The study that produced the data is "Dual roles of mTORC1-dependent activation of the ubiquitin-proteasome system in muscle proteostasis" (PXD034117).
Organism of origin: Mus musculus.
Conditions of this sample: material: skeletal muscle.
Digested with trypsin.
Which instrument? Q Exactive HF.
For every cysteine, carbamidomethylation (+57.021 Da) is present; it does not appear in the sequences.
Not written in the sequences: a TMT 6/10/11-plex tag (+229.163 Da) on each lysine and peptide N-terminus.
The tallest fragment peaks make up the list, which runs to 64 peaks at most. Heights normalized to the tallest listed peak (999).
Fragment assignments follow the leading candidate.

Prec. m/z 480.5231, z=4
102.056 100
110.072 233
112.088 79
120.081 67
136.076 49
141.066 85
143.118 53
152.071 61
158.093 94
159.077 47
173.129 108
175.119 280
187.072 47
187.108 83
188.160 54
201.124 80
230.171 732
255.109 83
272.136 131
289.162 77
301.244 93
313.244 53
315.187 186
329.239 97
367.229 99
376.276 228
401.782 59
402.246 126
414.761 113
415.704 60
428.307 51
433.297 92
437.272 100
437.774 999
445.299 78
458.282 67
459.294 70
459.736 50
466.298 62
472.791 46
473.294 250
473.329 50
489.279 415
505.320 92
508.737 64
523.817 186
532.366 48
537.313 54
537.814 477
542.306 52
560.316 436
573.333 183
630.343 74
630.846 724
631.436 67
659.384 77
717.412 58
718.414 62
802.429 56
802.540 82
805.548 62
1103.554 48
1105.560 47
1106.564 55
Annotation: y1 +R = 175.119 | y2 +N = 289.162 | y3 +L = 402.246 | y4 +S = 489.279 | y5 +A = 560.316 | y6 +V = 659.384 | b4^2 = 437.774 | b5^2 +A = 473.294 | b6^2 +E = 537.814 | b7^2 +A = 573.333 | b8^2 +D = 630.846 | y1-NH3 = 158.093 | y2-NH3 = 272.136 | y5-H2O = 542.306 | internal-AS-H2O = 141.066 | internal-AS = 159.077 | internal-SL-CO = 173.129 | internal-DA = 187.072 | internal-SL = 201.124 | imm. E = 102.056 | imm. R-NH3 = 112.088 | tag ion = 230.171
Peptide candidates: {"KATDAEADVASLNR": "99%"}
Formula: C75[13C]8H141N21[15N]2O28; Monoisotopic mass: 1918.0525 Da; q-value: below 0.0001; Neutral mass: 1918.063 Da; Order taken from the database: K1-D4